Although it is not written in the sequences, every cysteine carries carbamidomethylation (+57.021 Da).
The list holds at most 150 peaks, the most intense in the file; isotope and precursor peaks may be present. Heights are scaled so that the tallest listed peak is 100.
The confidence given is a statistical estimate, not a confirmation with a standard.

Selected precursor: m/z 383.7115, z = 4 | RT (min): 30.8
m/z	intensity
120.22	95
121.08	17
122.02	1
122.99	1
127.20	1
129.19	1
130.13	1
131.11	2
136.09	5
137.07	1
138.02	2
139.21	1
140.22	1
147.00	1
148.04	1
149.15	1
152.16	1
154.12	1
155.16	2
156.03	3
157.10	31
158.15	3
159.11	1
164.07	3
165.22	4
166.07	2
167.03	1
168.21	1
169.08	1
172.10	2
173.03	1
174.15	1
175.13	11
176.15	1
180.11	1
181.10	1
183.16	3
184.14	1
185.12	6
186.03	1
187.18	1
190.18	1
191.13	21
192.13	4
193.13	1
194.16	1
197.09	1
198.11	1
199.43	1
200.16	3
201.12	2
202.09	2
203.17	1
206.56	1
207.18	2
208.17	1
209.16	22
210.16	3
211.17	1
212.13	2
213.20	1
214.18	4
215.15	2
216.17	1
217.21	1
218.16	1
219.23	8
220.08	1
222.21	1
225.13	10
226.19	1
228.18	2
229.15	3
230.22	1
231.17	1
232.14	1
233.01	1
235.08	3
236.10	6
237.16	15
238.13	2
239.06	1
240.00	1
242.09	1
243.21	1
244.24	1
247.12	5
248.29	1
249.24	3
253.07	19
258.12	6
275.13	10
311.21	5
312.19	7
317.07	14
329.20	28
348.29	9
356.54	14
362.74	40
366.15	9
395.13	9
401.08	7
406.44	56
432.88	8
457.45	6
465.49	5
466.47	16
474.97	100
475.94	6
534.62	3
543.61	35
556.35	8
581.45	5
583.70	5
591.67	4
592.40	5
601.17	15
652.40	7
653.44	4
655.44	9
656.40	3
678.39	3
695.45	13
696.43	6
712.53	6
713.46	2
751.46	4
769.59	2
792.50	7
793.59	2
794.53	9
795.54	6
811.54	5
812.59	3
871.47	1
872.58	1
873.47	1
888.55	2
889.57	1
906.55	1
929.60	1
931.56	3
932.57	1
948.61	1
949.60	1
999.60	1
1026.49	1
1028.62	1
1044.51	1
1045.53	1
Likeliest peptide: FALDHHVNLRPGR (prob. 0.99)
Modified residues: none | Molecular formula: C68H106N24O17 | Theoretical neutral mass: 1530.8168 Da | Mass error: +0.1 ppm | Matched intensity: 58% | Backbone bonds with an ion: 8 of 12 | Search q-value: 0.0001 | Protein: 3-isopropylmalate dehydrogenase (leuB, I7G821) | Protein positions: 92-104 | Taxon: Mycolicibacterium smegmatis | Measured neutral mass: 1530.817 Da | Stretches of unproven order: F1-A2, N8-R10, P11-G12
Identified fragments: 175.13 (y(1)), 329.20 (y(3)), 712.53 (y(6)), 356.54 (y(6)^2), 811.54 (y(7)), 406.44 (y(7)^2), 474.97 (y(8)^2), 317.07 (y(8)^3), 543.61 (y(9)^2), 362.74 (y(9)^3), 601.17 (y(10)^2), 219.23 (b(2)), 157.10 (y(1)-18), 214.18 (y(2)-18), 695.45 (y(6)-17), 794.53 (y(7)-17), 191.13 (a(2)), 556.35 (a(5)), 120.22 (F immonium), 696.43 (y(6)-17+i), 713.46 (y(6)+i), 795.54 (y(7)-17+i), 812.59 (y(7)+i)

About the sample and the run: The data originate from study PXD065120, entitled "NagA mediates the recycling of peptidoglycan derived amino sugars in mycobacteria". The sample is from Mycolicibacterium smegmatis. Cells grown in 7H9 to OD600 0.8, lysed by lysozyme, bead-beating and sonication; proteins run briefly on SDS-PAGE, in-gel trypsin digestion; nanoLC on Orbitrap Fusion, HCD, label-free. The digest was prepared with trypsin. Data acquired on Orbitrap Fusion. Expect fragment mass errors of up to 0.5 m/z.